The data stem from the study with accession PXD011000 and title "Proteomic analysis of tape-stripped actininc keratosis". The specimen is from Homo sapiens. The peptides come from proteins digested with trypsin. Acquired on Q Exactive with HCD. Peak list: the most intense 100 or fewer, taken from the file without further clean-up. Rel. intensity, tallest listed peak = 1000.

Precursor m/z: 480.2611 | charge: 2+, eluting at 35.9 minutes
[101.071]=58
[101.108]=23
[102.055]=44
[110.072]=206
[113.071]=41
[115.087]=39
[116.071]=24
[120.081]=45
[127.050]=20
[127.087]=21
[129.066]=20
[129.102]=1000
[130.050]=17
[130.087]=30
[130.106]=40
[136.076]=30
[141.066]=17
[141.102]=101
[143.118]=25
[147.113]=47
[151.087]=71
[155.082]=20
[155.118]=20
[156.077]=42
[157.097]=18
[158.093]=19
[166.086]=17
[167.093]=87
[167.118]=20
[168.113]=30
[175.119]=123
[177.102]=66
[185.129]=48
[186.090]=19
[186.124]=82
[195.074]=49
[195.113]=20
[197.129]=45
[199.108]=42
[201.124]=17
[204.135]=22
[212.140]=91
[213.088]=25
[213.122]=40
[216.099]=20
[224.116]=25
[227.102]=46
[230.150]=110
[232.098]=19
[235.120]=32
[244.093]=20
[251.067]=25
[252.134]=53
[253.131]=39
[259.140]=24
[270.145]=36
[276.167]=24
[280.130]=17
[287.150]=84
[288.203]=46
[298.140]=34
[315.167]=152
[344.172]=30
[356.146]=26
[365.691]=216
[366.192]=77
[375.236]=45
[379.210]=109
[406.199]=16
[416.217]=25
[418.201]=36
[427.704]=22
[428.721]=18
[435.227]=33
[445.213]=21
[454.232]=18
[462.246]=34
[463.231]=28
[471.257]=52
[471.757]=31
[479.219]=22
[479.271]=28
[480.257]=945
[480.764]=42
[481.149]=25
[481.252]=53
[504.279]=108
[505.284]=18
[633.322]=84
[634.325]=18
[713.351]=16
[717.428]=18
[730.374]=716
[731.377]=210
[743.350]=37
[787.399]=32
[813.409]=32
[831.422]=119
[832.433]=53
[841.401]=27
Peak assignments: {"175.119": "y1 +R", "276.167": "y2 +T", "375.236": "y3 +V", "504.279": "y4 +E", "633.322": "y5 +E", "730.374": "y6 +P", "365.691": "y6++", "831.422": "y7 +T", "416.217": "y7++", "230.150": "b2 +KT", "158.093": "y1-NH3", "259.140": "y2-NH3", "713.351": "y6-NH3", "813.409": "y7-H2O", "212.140": "b2-H2O", "213.122": "b2-NH3", "101.108": "a1", "471.257": "prec-H2O++", "356.146": "internal PEE", "102.055": "imm. E", "366.192": "y6++ isotope", "471.757": "prec-H2O++ isotope", "505.284": "y4 isotope", "634.325": "y5 isotope", "731.377": "y6 isotope", "832.433": "y7 isotope"}
Shortlist:
#1 KTPEEVTR: 99%
Mods: none
Elemental formula: C40H70N12O15
Calculated monoisotopic mass: 958.5084 Da
Share of listed intensity explained: 33%
Bond coverage: 7 of 7
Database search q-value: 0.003
Source protein: Arginase-1 (ARG1, P05089)
Cleavage: one end was not made by the enzyme
Residues whose order the peaks leave open: none